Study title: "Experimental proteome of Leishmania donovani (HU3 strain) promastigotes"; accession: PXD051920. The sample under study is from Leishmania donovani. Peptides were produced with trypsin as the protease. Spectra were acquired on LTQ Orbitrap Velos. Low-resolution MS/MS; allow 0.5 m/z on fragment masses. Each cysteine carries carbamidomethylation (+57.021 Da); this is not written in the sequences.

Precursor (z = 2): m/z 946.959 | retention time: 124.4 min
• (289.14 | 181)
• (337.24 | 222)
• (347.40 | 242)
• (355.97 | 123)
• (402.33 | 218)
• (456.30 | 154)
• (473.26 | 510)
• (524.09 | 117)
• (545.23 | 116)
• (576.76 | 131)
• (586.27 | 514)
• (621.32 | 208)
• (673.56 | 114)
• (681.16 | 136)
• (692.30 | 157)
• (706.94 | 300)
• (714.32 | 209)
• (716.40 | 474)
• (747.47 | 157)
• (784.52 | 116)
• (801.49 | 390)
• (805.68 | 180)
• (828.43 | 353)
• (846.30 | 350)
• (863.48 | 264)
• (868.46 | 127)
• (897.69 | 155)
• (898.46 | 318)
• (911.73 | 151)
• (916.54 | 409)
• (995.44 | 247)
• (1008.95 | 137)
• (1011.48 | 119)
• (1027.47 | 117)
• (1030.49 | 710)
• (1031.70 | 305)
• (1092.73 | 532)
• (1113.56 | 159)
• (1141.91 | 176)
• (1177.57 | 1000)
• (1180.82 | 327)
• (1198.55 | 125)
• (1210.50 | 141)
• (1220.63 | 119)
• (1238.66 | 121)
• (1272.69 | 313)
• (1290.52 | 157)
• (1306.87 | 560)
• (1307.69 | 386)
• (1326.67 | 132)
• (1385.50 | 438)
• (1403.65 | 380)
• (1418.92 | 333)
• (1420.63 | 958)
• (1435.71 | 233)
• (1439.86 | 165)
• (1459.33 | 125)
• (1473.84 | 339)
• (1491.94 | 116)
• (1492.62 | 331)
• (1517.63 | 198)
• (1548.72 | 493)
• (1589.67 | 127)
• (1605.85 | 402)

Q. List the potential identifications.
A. TENLEEFNDSQIAINR (very strong, 99%)

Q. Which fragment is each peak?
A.
ion	m/z
y10	1177.57
b12	1420.63
y9	1030.49
y11	1306.87
y5	586.27
y4	473.26
y13	1548.72
b6	716.40
y8	916.54
y7	801.49
y11 iso1	1307.69
b7-NH3	846.30
b7	863.48
y12	1435.71
y3	402.33
y6	714.32
y2	289.14
b11-NH3	1290.52
y4-NH3	456.30
y7-NH3	784.52

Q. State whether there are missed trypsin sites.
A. It has none.

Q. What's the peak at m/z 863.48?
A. m/z 863.48 is b7: the first 7 residues (TENLEEF), charge 1+.